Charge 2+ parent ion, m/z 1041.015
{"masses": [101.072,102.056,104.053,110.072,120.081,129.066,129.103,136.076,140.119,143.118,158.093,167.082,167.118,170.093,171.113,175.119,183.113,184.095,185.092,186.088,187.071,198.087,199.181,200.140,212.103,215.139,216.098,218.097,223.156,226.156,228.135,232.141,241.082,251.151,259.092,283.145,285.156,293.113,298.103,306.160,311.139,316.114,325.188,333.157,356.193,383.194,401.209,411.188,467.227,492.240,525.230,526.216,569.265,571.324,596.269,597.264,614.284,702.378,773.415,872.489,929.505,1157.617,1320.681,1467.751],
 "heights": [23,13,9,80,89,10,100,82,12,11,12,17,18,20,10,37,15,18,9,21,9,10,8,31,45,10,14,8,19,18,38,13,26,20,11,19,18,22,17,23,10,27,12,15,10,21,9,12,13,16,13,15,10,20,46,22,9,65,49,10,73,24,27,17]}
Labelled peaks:
y1 +R: 175.119
y2 +M: 306.160
y3 +W: 492.240
y5 +PL: 702.378
y6 +A: 773.415
y7 +V: 872.489
y8 +G: 929.505
y9 +K(+100.02): 1157.617
y10 +Y: 1320.681
y11 +F: 1467.751
b2 +EE: 259.092
b3 +G: 316.114
b6 +LNA: 614.284
y1-NH3: 158.093
b2-H2O: 241.082
b3-H2O: 298.103
b4-H2O: 411.188
b5-H2O: 525.230
b5-NH3: 526.216
b6-H2O: 596.269
a1: 102.056
int GL-CO: 143.118
int GL: 171.113
int NA: 186.088
int EG: 187.071
int LN-CO: 200.140
int LN: 228.135
int FY-CO: 283.145
int GLN: 285.156
int FY: 311.139
int GVAP: 325.188
int NAF: 333.157
int GLNA: 356.193
imm(M): 104.053
imm(F): 120.081
imm(Y): 136.076
Leading candidate: EEGLNAFYK(+100.02)GVAPLWMR, 99%
Molecular formula: C96H141N23O27S
Theoretical neutral mass: 2080.0088 Da
Share of listed intensity explained: 61%
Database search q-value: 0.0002
Species: Mus musculus
Neutral mass: 2080.015 Da
Order not fixed by the main ion series: L4-A6, P13-L14

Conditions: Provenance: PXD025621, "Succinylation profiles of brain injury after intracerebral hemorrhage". Taxon: Mus musculus. Conditions of this sample: strain: C57BL/6; material: brain tissue; treatment: sham (saline injection); time: 3 days after surgery; extract: succinyllysine-enriched peptides. Proteins were proteolysed with trypsin. Instrument used: Q Exactive HF. Fragmentation used: HCD.